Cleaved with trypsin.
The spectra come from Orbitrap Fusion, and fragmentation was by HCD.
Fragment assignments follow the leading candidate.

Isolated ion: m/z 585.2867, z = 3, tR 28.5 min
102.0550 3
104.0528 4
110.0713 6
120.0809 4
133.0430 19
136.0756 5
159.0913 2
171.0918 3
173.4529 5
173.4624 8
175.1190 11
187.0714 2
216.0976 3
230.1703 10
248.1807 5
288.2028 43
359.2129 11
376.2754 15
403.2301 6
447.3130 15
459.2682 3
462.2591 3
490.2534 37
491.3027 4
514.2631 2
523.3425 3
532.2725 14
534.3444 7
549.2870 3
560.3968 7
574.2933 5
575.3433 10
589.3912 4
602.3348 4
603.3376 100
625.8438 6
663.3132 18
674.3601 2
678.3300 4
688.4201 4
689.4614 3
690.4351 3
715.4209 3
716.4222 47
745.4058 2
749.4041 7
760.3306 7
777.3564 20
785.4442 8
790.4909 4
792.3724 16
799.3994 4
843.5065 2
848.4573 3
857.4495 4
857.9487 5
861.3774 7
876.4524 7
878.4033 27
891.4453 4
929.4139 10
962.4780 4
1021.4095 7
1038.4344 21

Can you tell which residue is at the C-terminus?
It is arginine (R).

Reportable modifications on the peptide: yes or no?
Modified: yes (a TMT 6/10/11-plex tag on the N-terminus and carbamidomethylation on C5).

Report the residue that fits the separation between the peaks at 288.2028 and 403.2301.
gap=115.0273; residue=aspartate (D); residue mass=115.0269

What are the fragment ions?
- 175.1190: y1 +R
- 288.2028: y2 +L
- 403.2301: y3 +D
- 532.2725: y4 +E
- 663.3132: y5 +M
- 777.3564: y6 +N
- 878.4033: y7 +T
- 1038.4344: y8 +C(+57.02)
- 359.2129: b1 +(+229.16)-E
- 490.2534: b2 +M
- 603.3376: b3 +L
- 716.4222: b4 +I
- 876.4524: b5 +C(+57.02)
- 514.2631: y4-H2O
- 760.3306: y6-NH3
- 861.3774: y7-NH3
- 1021.4095: y8-NH3
- 462.2591: a2
- 575.3433: a3
- 848.4573: a5
- 216.0976: internal TN
- 102.0550: E immonium
- 104.0528: M immonium
- 133.0430: C(cam) immonium
- 230.1703: tag ion

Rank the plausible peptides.
(+229.16)-EMLIC(+57.02)TNMEDLR
ID confidence: 0.99
Alternative assignments: none close